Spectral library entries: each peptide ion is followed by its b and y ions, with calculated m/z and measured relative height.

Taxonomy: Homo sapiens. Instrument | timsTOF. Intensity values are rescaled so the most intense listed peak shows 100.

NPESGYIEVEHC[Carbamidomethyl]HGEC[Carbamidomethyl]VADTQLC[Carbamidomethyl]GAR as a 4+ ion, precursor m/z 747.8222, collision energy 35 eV
1. 460.72   44 "y8++"
2. 463.21   53 "y4"
3. 576.29   41 "y5"
4. 704.35   8 "y6"
5. 761.35   37 "b7"
6. 776.83   34 "b13++"
7. 805.34   100 "b14++"
8. 805.40   31 "y7"
9. 890.39   28 "b8"
10. 920.43   13 "y8"
11. 935.89   70 "y16++"
12. 949.88   29 "b16++"
13. 991.46   35 "y9"
14. 1090.53   19 "y10"
15. 1092.44   14 "b19++"

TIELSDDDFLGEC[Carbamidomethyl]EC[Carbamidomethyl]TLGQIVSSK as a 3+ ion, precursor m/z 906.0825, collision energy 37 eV
1. 321.18   30 "y3"
2. 344.18   31 "b3"
3. 457.27   47 "b4"
4. 533.33   100 "y5"
5. 546.79   53 "y10++"
6. 659.32   41 "b6"
7. 661.39   22 "y6"
8. 718.41   32 "y7"
9. 755.85   44 "y13++"
10. 774.35   24 "b7"
11. 831.49   27 "y8"
12. 889.38   12 "b8"
13. 932.54   41 "y9"
14. 1036.45   40 "b9"
15. 1092.57   39 "y10"
16. 1130.49   36 "y20++"
17. 1149.53   41 "b10"
18. 1221.61   13 "y11"
19. 1251.55   25 "y22++"
20. 1335.60   32 "b12"

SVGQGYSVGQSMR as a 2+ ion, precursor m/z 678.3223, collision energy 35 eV
1. 306.16   45 "y2"
2. 372.19   38 "b4"
3. 393.19   41 "y3"
4. 521.25   32 "y4"
5. 578.27   95 "y5"
6. 592.27   40 "b6"
7. 677.34   67 "y6"
8. 679.30   65 "b7"
9. 764.37   100 "y7"
10. 927.44   75 "y8"
11. 984.46   67 "y9"
12. 1050.49   16 "b11"
13. 1169.54   50 "y11"

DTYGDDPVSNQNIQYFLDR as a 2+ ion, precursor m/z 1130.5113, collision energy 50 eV
1. 550.30   34 "y4"
2. 713.36   13 "y5"
3. 841.42   74 "y6"
4. 863.34   50 "b8"
5. 954.50   32 "y7"
6. 1192.48   100 "b11"

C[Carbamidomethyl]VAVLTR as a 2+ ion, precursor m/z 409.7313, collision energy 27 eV
1. 260.11   46 "b2"
2. 276.17   49 "y2"
3. 331.14   19 "b3"
4. 389.25   58 "y3"
5. 488.32   72 "y4"
6. 559.36   100 "y5"
7. 658.42   39 "y6"

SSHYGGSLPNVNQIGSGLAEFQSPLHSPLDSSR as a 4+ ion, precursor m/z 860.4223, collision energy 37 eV
1. 349.18   100 "y3"
2. 500.73   24 "b10++"
3. 550.26   63 "b11++"
4. 598.31   29 "y11++"
5. 671.31   38 "b13++"
6. 674.35   46 "y6"
7. 727.85   63 "b14++"
8. 756.37   64 "b15++"
9. 761.38   32 "y7"
10. 789.35   37 "b8"
11. 800.39   51 "y14++"
12. 835.91   42 "y15++"
13. 920.96   51 "y17++"
14. 964.48   51 "y18++"
15. 992.99   49 "y19++"
16. 1049.53   53 "y20++"

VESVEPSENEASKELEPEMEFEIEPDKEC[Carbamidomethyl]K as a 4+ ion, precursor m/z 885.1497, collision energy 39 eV
1. 229.12   100 "b2"
2. 307.14   27 "y2"
3. 316.15   51 "b3"
4. 415.22   40 "b4"
5. 544.26   51 "b5"
6. 564.28   21 "y4"
7. 679.31   21 "y5"
8. 776.36   60 "y6"
9. 879.41   27 "b16++"
10. 890.89   38 "y14++"
11. 905.40   20 "y7"
12. 955.41   50 "y15++"
13. 992.46   53 "b18++"
14. 1100.47   44 "b10"
15. 1147.53   21 "y9"
16. 1184.04   22 "y19++"
17. 1219.56   91 "y20++"
18. 1497.67   26 "y25++"

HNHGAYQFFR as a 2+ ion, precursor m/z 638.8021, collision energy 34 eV
1. 252.11   74 "b2"
2. 469.26   22 "y3"
3. 517.23   80 "b5"
4. 597.31   41 "y4"
5. 680.29   39 "b6"
6. 760.38   35 "y5"
7. 808.35   45 "b7"
8. 831.41   58 "y6"
9. 888.44   100 "y7"
10. 955.42   42 "b8"
11. 1025.50   79 "y8"
12. 1102.49   30 "b9"
13. 1139.54   33 "y9"

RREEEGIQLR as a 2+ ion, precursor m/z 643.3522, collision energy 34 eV
1. 288.20   45 "y2"
2. 313.21   61 "b2"
3. 442.25   94 "b3"
4. 529.35   9 "y4"
5. 571.29   65 "b4"
6. 586.37   44 "y5"
7. 700.34   29 "b5"
8. 715.41   40 "y6"
9. 757.36   50 "b6"
10. 844.45   100 "y7"
11. 973.49   23 "y8"
12. 998.50   38 "b8"
13. 1111.59   60 "b9"
14. 1129.60   66 "y9"

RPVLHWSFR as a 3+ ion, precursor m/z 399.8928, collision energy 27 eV
1. 322.19   19 "y2"
2. 353.23   31 "b3"
3. 409.22   44 "y3"
4. 466.31   32 "b4"
5. 512.28   31 "b8++"
6. 595.30   100 "y4"
7. 603.37   18 "b5"
8. 732.36   48 "y5"
9. 845.44   15 "y6"
10. 944.51   25 "y7"
11. 1041.56   22 "y8"